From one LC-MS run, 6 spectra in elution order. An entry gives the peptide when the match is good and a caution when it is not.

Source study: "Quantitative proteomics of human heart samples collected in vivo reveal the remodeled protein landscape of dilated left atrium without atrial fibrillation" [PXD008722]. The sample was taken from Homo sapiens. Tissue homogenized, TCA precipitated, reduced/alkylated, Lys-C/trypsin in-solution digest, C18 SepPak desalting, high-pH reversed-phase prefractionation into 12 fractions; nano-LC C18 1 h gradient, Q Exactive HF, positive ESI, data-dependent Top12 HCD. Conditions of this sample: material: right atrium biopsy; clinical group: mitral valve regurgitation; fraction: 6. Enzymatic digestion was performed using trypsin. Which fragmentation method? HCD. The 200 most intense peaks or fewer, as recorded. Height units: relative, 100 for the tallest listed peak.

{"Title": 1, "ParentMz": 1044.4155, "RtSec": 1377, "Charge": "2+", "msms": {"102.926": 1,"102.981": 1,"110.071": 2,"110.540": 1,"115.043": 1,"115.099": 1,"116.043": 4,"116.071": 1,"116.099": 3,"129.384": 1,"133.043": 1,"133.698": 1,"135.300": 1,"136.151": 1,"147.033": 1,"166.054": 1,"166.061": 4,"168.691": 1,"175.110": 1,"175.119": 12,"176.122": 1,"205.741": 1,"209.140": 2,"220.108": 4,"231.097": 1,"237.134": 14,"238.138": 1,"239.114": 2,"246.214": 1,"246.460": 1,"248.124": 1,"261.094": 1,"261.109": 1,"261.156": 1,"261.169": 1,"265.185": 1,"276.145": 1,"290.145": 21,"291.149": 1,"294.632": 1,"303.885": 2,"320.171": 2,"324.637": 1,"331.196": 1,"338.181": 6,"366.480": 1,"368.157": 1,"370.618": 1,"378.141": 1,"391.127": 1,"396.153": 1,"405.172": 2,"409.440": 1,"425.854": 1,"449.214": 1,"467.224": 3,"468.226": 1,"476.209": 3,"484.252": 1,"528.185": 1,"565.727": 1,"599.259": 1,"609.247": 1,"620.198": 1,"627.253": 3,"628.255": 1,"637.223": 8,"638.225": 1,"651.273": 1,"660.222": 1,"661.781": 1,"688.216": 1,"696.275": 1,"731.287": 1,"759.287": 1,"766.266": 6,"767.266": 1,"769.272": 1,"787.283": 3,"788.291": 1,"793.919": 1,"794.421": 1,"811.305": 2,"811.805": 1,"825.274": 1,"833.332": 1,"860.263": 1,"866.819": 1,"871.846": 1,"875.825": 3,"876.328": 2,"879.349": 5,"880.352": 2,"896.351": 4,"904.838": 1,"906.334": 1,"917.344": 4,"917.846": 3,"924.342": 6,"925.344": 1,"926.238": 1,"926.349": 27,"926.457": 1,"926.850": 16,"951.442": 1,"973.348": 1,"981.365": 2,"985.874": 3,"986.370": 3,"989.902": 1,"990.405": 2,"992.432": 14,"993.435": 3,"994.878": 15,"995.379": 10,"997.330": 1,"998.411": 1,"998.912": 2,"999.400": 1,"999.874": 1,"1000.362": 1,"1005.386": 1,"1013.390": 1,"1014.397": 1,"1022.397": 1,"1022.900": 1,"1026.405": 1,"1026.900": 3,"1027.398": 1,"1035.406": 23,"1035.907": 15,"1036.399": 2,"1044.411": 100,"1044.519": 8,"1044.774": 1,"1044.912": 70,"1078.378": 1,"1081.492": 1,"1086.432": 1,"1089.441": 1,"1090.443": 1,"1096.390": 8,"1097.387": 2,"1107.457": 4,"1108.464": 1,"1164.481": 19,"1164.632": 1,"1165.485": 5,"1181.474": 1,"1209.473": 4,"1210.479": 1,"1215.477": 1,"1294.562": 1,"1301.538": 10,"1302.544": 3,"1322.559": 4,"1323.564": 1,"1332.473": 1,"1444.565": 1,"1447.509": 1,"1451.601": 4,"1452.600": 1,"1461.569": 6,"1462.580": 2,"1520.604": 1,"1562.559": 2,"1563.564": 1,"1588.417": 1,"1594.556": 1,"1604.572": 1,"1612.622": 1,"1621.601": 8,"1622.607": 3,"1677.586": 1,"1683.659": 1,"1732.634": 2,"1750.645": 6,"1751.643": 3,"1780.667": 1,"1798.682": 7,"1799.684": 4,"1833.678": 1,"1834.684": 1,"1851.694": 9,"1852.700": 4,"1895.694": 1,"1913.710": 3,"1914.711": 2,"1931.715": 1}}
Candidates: not identified

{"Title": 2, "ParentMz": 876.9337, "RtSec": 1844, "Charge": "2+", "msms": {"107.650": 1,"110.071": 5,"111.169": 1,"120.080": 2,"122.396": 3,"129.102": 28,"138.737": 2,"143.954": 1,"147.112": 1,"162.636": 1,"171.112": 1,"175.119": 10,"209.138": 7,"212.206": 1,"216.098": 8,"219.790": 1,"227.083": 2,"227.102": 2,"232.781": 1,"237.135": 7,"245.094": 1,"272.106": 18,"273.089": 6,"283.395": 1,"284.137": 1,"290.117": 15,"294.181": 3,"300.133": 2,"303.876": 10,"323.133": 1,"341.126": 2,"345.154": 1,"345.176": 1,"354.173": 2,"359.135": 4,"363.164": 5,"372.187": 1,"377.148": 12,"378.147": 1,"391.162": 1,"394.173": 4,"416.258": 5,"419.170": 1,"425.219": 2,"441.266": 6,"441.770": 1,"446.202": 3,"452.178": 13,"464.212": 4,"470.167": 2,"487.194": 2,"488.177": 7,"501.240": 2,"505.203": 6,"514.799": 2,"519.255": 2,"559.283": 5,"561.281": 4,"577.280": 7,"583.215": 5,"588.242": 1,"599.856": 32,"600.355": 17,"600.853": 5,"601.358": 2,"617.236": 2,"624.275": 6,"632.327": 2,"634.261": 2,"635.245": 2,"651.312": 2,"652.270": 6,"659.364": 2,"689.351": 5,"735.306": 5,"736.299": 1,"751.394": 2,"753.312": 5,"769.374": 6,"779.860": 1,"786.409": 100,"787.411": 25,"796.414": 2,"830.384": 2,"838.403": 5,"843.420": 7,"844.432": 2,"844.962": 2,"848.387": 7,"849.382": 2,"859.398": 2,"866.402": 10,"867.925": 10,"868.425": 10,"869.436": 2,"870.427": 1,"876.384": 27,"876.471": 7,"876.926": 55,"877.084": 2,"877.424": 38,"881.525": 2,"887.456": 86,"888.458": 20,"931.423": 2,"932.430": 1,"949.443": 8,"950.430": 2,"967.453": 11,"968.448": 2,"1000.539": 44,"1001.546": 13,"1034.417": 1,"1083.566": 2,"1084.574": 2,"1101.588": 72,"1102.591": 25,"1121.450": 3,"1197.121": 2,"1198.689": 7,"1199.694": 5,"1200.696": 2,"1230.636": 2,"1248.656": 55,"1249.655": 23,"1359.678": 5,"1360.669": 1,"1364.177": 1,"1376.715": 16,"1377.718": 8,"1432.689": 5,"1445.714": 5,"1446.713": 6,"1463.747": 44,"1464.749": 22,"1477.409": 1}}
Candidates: no confident match

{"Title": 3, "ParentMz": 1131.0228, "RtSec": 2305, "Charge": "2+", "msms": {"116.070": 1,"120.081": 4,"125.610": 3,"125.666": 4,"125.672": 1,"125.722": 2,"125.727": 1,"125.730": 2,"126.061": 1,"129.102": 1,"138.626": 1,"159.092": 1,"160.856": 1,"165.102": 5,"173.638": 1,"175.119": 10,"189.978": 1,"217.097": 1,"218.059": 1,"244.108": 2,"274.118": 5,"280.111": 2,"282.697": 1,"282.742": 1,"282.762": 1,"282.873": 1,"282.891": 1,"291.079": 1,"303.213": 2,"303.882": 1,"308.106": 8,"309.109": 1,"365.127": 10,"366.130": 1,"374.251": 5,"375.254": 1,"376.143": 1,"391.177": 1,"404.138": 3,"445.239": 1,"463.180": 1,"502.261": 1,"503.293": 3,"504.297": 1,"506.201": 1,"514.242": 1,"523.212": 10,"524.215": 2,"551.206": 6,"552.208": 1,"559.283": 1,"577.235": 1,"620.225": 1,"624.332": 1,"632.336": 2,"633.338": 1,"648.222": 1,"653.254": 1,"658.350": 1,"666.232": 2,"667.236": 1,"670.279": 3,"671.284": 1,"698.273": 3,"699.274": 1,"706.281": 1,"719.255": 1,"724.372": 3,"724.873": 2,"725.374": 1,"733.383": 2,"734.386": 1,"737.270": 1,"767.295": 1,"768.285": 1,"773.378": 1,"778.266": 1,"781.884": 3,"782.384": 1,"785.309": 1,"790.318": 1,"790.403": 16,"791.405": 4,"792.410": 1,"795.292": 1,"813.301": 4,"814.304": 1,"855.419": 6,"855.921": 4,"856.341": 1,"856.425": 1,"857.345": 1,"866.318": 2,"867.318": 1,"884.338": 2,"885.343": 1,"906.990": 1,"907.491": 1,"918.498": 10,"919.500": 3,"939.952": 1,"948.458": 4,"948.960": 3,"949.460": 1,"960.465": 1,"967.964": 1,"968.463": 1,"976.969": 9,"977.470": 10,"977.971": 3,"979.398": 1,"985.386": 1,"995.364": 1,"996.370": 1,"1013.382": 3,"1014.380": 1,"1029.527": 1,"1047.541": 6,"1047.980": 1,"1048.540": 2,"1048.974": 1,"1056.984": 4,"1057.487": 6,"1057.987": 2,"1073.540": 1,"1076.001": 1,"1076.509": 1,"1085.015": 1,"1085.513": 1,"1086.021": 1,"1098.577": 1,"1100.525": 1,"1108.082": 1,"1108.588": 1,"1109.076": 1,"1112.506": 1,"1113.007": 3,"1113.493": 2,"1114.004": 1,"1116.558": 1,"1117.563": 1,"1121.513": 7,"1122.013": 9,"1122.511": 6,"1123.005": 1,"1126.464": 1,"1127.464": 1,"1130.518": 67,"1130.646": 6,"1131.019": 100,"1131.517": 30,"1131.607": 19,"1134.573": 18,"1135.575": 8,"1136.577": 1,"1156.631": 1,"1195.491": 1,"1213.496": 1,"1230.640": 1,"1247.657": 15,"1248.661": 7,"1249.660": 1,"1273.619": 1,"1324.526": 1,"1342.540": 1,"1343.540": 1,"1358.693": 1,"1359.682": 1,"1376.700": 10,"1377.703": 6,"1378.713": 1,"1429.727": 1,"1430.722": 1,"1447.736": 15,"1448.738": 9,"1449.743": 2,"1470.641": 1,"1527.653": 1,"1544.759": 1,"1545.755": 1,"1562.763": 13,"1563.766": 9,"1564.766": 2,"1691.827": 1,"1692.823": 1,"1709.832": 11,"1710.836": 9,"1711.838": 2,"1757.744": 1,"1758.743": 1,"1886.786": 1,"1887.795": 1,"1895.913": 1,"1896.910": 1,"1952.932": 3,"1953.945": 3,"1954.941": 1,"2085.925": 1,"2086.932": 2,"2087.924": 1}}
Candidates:
#1 FC[Carbamidomethyl]GWFDAELSEKGTEEAKR selected as M+1 (0.99)
Monoisotopic mass: 2259.0266 Da
Ions assigned:
ion	m/z
y_1	175.119
y_2	303.213
y_3	374.251
y_4	503.293
y_5	632.336
y_6	733.383
y_7	790.403
y_8	918.498
y_9	1047.541
y_10	1134.573
y_11	1247.657
y_11^2	624.332
y_12	1376.700
y_13	1447.736
y_13^2	724.372
y_14	1562.763
y_14^2	781.884
y_15	1709.832
y_15^2	855.419
y_16	1895.913
y_16^2	948.458
y_17	1952.932
y_17^2	976.969
y_18^2	1056.984
b_2	308.106
b_3	365.127
b_4	551.206
b_5	698.273
b_6	813.301
b_7	884.338
b_8	1013.382
b_9	1126.464
b_10	1213.496
b_11	1342.540
b_12	1470.641
b_13	1527.653
b_15	1757.744
b_16	1886.786
b_18	2085.925
y_7-17	773.378
y_9-18	1029.527
y_10-18	1116.558
y_10-17^2	559.283
y_11-17	1230.640
y_12-18	1358.693
y_13-18	1429.727
y_14-18	1544.759
y_15-18	1691.827
y_16-17^2	939.952
y_17-18^2	967.964
y_17-17^2	968.463
y_18-18^2	1047.980
b_6-18	795.292
b_8-18	995.364
b_10-18	1195.491
b_11-18	1324.526
a_2	280.111
a_4	523.212
a_5	670.279
a_6	785.309
a_7	856.341
a_8	985.386
precursor-18^2	1121.513
precursor^2	1130.518
internal-C[Carbamidomethyl]G	218.059
internal-GW	244.108
internal-GWF	391.177
internal-C[Carbamidomethyl]GW	404.138
internal-FDAE	463.180
internal-GWFD	506.201
imm(F)	120.081
imm(W)	159.092
b_2+i	309.109
b_3+i	366.130
y_3+i	375.254
y_4+i	504.297
a_4+i	524.215
b_4+i	552.208
y_5+i	633.338
a_5+i	671.284
b_5+i	699.274
y_13^2+i	724.873
y_13^2+2i	725.374
y_6+i	734.386
y_14^2+i	782.384
y_7+i	791.405
y_7+2i	792.410
b_6+i	814.304
y_15^2+i	855.921
y_15^2+2i	856.425
a_7+i	857.345
b_7+i	885.343
y_8+i	919.500
y_16^2+i	948.960
y_16^2+2i	949.460
y_17^2+i	977.470
y_17^2+2i	977.971
b_8-18+i	996.370
b_8+i	1014.380
y_9+i	1048.540
y_18^2+i	1057.487
y_18^2+2i	1057.987
y_10-18+i	1117.563
precursor-18^2+i	1122.013
precursor-18^2+2i	1122.511
precursor-18^2+3i	1123.005
b_9+i	1127.464
precursor^2+i	1131.019
precursor^2+2i	1131.517
y_10+i	1135.575
y_10+2i	1136.577
y_11+i	1248.661
y_11+2i	1249.660
b_11+i	1343.540
y_12+i	1377.703
y_12+2i	1378.713
y_13-18+i	1430.722
y_13+i	1448.738
y_13+2i	1449.743
y_14-18+i	1545.755
y_14+i	1563.766
y_14+2i	1564.766
y_15-18+i	1692.823
y_15+i	1710.836
y_15+2i	1711.838
b_15+i	1758.743
b_16+i	1887.795
y_16+i	1896.910
y_17+i	1953.945
y_17+2i	1954.941
b_18+i	2086.932
b_18+2i	2087.924

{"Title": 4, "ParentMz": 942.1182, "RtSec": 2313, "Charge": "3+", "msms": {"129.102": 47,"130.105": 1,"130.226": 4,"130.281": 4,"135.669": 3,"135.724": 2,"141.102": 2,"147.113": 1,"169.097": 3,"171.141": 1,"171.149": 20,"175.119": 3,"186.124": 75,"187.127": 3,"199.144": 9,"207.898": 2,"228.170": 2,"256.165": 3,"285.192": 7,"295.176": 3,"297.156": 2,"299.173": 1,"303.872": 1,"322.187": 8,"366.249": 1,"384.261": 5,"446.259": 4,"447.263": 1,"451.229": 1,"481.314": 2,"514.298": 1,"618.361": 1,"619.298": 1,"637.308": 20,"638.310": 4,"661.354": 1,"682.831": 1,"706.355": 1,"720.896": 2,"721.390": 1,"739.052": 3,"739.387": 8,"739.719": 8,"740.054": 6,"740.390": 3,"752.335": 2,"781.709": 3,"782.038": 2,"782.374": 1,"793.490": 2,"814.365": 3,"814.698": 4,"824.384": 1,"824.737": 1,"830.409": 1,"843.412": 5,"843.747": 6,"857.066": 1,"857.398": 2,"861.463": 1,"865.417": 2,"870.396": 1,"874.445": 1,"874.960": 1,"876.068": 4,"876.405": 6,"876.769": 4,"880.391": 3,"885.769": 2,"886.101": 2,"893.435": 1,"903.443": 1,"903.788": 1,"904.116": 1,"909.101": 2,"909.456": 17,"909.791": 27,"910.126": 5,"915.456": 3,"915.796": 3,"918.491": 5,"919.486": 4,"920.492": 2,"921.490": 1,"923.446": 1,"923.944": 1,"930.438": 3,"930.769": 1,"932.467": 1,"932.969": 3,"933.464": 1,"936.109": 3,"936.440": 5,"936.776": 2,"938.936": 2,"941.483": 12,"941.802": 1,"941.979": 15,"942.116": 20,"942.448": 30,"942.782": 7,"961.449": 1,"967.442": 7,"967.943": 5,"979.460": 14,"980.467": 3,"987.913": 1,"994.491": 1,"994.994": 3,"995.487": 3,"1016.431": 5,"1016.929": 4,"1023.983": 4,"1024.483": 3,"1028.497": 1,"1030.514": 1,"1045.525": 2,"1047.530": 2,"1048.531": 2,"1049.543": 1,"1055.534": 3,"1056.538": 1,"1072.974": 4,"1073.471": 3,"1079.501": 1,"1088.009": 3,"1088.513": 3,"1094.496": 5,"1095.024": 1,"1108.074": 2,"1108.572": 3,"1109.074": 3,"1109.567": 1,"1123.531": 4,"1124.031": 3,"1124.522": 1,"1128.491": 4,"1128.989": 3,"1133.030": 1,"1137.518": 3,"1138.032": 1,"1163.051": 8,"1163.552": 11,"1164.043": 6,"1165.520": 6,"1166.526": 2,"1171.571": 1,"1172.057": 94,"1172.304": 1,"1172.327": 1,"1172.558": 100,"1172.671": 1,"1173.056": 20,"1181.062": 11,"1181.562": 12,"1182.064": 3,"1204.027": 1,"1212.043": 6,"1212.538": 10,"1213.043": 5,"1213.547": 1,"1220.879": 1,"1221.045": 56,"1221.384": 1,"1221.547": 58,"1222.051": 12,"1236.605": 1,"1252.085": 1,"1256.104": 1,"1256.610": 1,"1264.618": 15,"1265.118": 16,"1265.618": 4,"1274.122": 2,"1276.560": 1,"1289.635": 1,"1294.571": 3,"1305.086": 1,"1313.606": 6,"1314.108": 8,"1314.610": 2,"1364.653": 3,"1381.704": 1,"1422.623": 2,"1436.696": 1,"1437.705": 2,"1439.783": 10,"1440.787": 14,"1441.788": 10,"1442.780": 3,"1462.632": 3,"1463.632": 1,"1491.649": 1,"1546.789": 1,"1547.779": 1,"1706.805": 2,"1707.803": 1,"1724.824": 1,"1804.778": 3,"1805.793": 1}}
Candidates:
#1 VVGKPAQLGTQRS[Phospho]QEADVQDWEFR (0.90)
#2 VVGKPAQLGT[Phospho]QRSQEADVQDWEFR (0.05)
Monoisotopic mass: 2823.3341 Da
Ions assigned, taking the likeliest candidate:
ion	m/z
y_1	175.119
y_2	322.187
y_3	451.229
y_4	637.308
y_5	752.335
y_6	880.391
y_7	979.460
y_8	1094.496
y_9	1165.520
y_10	1294.571
y_11	1422.623
y_15^2	987.913
y_16^2	1016.431
y_17^2	1072.974
y_20^2	1221.045
y_21^3	857.066
y_22^2	1313.606
y_22^3	876.068
y_23^3	909.101
b_2	199.144
b_3	256.165
b_4	384.261
b_5	481.314
b_8	793.490
b_12^2	618.361
b_15^2	830.409
b_17^2	923.446
b_22^2	1252.085
y_4-18	619.298
y_7-18	961.449
y_10-18	1276.560
y_12-98	1491.649
y_13-98^2	824.384
y_15-98^2	938.936
y_16-98^2	967.442
y_17-98^2	1023.983
y_18-98^2	1088.009
y_18-17^2	1128.491
y_19-98^2	1123.531
y_20-98^2	1172.057
y_20-18^2	1212.043
y_20-17^2	1212.538
y_22-98^2	1264.618
y_22-17^2	1305.086
b_4-18	366.249
b_19-17^2	1028.497
b_20-98^2	1045.525
a_2	171.149
a_3	228.170
precursor-98^3	909.456
precursor-18^3	936.109
precursor^3	942.116
internal-PA-28	141.102
internal-PA	169.097
internal-GK	186.124
internal-VGK	285.192
internal-PAQ	297.156
internal-QLG	299.173
internal-GK+i	187.127
y_4+i	638.310
y_21^3+i	857.398
y_22^3+i	876.405
precursor-98^3+i	909.791
precursor-98^3+2i	910.126
b_17^2+i	923.944
precursor-18^3+i	936.440
precursor-18^3+2i	936.776
precursor^3+i	942.448
precursor^3+2i	942.782
y_16-98^2+i	967.943
y_7+i	980.467
y_16^2+i	1016.929
y_17-98^2+i	1024.483
y_17^2+i	1073.471
y_18-98^2+i	1088.513
y_19-98^2+i	1124.031
y_18-17^2+i	1128.989
y_9+i	1166.526
y_20-98^2+i	1172.558
y_20-98^2+2i	1173.056
y_20-17^2+i	1213.043
y_20-17^2+2i	1213.547
y_20^2+i	1221.547
y_20^2+2i	1222.051
y_22-98^2+i	1265.118
y_22-98^2+2i	1265.618
y_22^2+i	1314.108
y_22^2+2i	1314.610

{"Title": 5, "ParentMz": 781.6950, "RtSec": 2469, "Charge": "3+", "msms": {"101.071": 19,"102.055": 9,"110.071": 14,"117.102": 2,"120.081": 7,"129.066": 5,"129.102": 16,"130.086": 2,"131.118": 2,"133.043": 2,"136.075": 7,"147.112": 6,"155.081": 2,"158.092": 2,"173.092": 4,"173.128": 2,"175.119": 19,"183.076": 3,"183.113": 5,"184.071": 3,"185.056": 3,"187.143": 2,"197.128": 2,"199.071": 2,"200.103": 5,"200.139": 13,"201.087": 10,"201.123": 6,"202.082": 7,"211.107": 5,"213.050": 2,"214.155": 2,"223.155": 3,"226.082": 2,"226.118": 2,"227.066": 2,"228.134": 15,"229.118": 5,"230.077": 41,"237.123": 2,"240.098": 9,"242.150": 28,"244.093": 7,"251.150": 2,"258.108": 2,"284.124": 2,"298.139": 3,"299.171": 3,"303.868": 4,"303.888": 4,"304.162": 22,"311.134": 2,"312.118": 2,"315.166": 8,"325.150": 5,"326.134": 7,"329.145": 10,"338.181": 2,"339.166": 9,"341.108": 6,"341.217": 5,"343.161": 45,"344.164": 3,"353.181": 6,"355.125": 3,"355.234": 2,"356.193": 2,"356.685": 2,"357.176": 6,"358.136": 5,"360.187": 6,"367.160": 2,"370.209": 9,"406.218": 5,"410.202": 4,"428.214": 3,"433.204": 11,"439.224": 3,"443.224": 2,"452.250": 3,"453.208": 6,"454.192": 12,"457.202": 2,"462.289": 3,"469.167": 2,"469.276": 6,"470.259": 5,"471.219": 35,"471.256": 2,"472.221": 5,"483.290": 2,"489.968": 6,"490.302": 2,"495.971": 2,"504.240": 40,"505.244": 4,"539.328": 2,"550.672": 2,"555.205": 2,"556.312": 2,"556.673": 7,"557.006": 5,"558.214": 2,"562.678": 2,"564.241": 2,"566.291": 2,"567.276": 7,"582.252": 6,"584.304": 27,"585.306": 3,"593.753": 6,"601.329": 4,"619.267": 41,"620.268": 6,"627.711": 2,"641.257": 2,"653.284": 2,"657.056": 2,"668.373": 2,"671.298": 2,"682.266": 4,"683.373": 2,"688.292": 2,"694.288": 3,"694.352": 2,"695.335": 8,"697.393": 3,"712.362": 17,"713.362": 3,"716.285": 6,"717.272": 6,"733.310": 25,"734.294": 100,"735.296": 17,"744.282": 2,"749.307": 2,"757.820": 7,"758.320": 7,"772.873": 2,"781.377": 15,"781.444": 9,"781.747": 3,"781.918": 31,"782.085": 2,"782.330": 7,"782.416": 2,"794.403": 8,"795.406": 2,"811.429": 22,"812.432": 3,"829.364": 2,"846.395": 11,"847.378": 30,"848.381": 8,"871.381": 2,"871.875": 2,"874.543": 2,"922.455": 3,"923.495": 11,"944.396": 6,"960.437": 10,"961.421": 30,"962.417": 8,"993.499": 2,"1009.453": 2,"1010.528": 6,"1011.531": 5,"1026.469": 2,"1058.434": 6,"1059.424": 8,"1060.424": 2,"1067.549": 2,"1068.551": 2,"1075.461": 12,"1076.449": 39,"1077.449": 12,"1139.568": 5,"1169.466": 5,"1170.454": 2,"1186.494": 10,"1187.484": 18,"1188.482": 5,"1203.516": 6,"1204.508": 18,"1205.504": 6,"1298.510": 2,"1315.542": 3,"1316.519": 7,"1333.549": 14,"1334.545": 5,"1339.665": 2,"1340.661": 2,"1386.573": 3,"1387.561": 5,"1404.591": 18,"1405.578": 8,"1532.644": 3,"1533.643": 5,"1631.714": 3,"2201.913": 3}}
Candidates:
#1 NDLQLQVQAEQDNLN[Deamidated]DAEER (0.95)
Monoisotopic mass: 2342.0622 Da
Ions assigned:
ion	m/z
y_1	175.119
y_2	304.162
y_3	433.204
y_4	504.240
y_5	619.267
y_6	734.294
y_7	847.378
y_8	961.421
y_9	1076.449
y_10	1204.508
y_11	1333.549
y_12	1404.591
y_13	1532.644
y_14	1631.714
b_2	230.077
b_3	343.161
b_4	471.219
b_5	584.304
b_6	712.362
b_7	811.429
b_9	1010.528
b_10	1139.568
y_1-17	158.092
y_6-18	716.285
y_6-17	717.272
y_7-18	829.364
y_8-17	944.396
y_9-18	1058.434
y_9-17	1059.424
y_10-18	1186.494
y_10-17	1187.484
y_10-18^2	593.753
y_11-18	1315.542
y_11-17	1316.519
y_12-18	1386.573
y_12-17	1387.561
y_12-17^2	694.288
y_13-18^2	757.820
y_15-18^2	871.381
b_2-17	213.050
b_3-18	325.150
b_3-17	326.134
b_4-18	453.208
b_4-17	454.192
b_5-18	566.291
b_5-17	567.276
b_6-18	694.352
b_6-17	695.335
b_7-17	794.403
b_8-17	922.455
b_9-17	993.499
a_2	202.082
a_3	315.166
a_4	443.224
a_5	556.312
internal-AE-28	173.092
internal-AE-18	183.076
internal-QA	200.103
internal-QV-28	200.139
internal-AE	201.087
internal-DL-28	201.123
internal-LQ-28	214.155
internal-QV	228.134
internal-DL	229.118
internal-EQ-18	240.098
internal-LQ	242.150
internal-QD	244.093
internal-EQ	258.108
internal-VQA	299.171
internal-QAE-18	311.134
internal-QAE	329.145
internal-LQV	341.217
internal-LQL	355.234
internal-QVQ	356.193
internal-DLQ	357.176
internal-QDN	358.136
internal-QLQ	370.209
internal-VQAE	428.214
internal-QAEQ	457.202
internal-QLQV	469.276
internal-DLQL	470.259
internal-LQLQ	483.290
imm(Q)	101.071
imm(E)	102.055
b_3+i	344.164
b_4+i	472.221
y_4+i	505.244
b_5+i	585.306
y_5+i	620.268
b_6+i	713.362
y_6+i	735.296
y_13-18^2+i	758.320
b_7-17+i	795.406
b_7+i	812.432
y_7+i	848.381
y_15-18^2+i	871.875
y_8+i	962.417
b_9+i	1011.531
y_9-17+i	1060.424
y_9+i	1077.449
y_10-17+i	1188.482
y_10+i	1205.504
y_11+i	1334.545
y_13+i	1533.643

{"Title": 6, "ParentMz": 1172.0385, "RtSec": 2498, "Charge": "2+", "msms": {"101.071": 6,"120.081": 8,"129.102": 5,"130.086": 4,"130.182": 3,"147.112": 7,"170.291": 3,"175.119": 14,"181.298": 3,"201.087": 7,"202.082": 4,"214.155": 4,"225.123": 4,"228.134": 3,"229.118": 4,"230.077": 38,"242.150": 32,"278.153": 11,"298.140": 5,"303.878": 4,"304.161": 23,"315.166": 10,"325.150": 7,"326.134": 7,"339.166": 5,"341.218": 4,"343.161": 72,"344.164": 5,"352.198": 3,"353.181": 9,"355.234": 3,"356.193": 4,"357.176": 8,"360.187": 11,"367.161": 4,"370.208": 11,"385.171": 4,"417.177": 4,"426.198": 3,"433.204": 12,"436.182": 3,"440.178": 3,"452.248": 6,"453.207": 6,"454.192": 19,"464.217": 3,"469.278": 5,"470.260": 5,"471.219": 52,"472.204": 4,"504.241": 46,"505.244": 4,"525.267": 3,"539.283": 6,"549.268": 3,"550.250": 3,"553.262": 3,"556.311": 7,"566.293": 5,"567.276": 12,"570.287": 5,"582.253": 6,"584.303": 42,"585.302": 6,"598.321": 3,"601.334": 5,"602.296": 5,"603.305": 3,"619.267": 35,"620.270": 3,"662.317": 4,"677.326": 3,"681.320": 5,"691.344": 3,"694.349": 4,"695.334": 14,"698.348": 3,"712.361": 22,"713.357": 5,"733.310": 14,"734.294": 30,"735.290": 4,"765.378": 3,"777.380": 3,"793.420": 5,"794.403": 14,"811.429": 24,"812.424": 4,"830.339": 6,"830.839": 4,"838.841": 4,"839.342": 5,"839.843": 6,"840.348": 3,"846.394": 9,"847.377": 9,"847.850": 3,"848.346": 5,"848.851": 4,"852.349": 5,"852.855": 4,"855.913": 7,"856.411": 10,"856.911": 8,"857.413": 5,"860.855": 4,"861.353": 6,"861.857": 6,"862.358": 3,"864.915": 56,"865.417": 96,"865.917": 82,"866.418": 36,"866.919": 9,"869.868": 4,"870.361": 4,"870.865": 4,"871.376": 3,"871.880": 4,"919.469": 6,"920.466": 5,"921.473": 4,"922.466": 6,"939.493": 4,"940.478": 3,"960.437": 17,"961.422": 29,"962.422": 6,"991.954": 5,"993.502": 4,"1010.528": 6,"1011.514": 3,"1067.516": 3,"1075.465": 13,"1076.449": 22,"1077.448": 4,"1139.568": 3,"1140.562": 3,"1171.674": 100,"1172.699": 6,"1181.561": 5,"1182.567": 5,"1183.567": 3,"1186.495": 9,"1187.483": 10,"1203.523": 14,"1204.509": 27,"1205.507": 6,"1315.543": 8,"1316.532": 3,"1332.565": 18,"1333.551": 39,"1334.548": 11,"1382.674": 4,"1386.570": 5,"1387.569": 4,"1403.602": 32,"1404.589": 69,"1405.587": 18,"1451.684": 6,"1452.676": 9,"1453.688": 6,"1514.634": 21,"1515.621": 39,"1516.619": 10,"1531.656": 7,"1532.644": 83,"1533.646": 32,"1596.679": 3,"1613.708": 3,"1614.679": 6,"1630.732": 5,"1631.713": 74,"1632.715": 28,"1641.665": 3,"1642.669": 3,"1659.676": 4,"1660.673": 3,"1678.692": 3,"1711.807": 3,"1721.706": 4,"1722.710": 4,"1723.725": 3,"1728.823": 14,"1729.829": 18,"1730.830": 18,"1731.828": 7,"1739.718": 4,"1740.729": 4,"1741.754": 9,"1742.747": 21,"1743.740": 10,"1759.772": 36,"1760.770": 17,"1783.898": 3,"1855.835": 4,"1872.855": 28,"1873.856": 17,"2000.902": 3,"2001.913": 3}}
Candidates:
#1 NDLQLQVQAEQDNLN[Deamidated]DAEER (0.70)
#2 NDLQLQVQAEQDN[Deamidated]LNDAEER (0.20)
Ions assigned, taking the likeliest candidate:
ion	m/z
y_1	175.119
y_2	304.161
y_3	433.204
y_4	504.241
y_5	619.267
y_6	734.294
y_7	847.377
y_8	961.422
y_9	1076.449
y_10	1204.509
y_11	1333.551
y_12	1404.589
y_13	1532.644
y_14	1631.713
y_15	1759.772
y_16	1872.855
y_17	2000.902
b_2	230.077
b_3	343.161
b_4	471.219
b_5	584.303
b_6	712.361
b_7	811.429
b_8	939.493
b_9	1010.528
b_10	1139.568
y_10-18	1186.495
y_10-17	1187.483
y_11-18	1315.543
y_12-18	1386.570
y_13-18	1514.634
y_13-17	1515.621
y_14-18	1613.708
y_14-17	1614.679
y_15-18	1741.754
y_15-17	1742.747
y_16-17	1855.835
y_17-18^2	991.954
b_3-18	325.150
b_3-17	326.134
b_4-18	453.207
b_4-17	454.192
b_5-18	566.293
b_5-17	567.276
b_6-18	694.349
b_6-17	695.334
b_7-18	793.420
b_7-17	794.403
b_8-17	922.466
b_9-17	993.502
a_2	202.082
a_3	315.166
a_5	556.311
internal-AE	201.087
internal-LQ-28	214.155
internal-QV	228.134
internal-DL	229.118
internal-LQ	242.150
internal-LQV	341.218
internal-LQL	355.234
internal-QVQ	356.193
internal-DLQ	357.176
internal-QLQ	370.208
internal-QLQV	469.278
internal-DLQL	470.260
imm(Q)	101.071
b_3+i	344.164
y_4+i	505.244
b_5+i	585.302
y_5+i	620.270
y_6+i	735.290
y_8+i	962.422
y_9+i	1077.448
b_10+i	1140.562
y_10+i	1205.507
y_11+i	1334.548
y_12-18+i	1387.569
y_12+i	1405.587
y_13-17+i	1516.619
y_13+i	1533.646
y_14+i	1632.715
y_15-17+i	1743.740
y_15+i	1760.770
y_16+i	1873.856
y_17+i	2001.913